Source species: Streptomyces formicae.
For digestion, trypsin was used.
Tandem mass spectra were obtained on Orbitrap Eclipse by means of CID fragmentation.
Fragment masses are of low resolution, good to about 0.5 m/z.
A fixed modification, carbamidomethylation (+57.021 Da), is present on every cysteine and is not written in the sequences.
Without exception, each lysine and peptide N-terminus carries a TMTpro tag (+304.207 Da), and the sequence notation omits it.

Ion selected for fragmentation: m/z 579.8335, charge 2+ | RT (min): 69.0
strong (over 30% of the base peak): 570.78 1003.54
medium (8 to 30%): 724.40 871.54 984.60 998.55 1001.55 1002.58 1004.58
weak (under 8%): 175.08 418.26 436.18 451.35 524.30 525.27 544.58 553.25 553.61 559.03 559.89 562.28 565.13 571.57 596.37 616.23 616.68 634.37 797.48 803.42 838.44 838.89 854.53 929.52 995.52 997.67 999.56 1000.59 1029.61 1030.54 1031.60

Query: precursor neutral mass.
1157.652 Da, the result of (m/z minus 1.00728) times 2.

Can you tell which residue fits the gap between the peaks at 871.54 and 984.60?
The match is leucine or isoleucine (L/I): gap 113.06, residue mass 113.08.

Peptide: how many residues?
Its length is 7 residues.

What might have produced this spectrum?
GYAQFLR (confidence 0.99)

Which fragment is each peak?
ion	m/z
y1	175.08
y3-NH3	418.26
b2	525.27
precursor-H2O 2+	570.78
b3	596.37
b4	724.40
y6	797.48
b5-NH3	854.53
b5	871.54
b6	984.60

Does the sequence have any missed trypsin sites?
It has none.